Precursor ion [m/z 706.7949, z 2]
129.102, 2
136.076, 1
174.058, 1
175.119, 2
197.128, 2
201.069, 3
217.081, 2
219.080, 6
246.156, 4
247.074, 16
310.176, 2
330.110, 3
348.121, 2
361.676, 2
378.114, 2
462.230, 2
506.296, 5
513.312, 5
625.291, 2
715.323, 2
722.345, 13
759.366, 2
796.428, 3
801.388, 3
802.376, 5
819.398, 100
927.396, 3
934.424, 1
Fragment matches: 175.119: y1, 246.156: y2, 462.230: y4, 625.291: y5, 722.345: y6, 361.676: y6^2, 819.398: y7, 934.424: y8, 247.074: b2, 378.114: b3, 801.388: y7-H2O, 802.376: y7-NH3, 219.080: a2, 217.081: internal TD, 330.110: internal DMT-H2O, 348.121: internal DMT, 136.076: imm(Y)
Proposed sequence: MDMTDPPYSEAR
Chance of being right: 99%
Molecular formula: C58H89N15O22S2; Monoisotopic mass: 1411.5748 Da; Intensity explained: 85%; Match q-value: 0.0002; Protein match: Elongation factor 1-alpha (P19039); Organism: Apis mellifera; Precursor neutral mass: 1411.575 Da; Stretches of unproven order: M1-D2, S9-E10

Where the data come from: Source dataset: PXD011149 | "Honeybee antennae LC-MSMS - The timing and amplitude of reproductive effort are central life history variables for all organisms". The specimen is from Apis mellifera. The proteins underwent trypsin digestion. These spectra were measured on Q Exactive.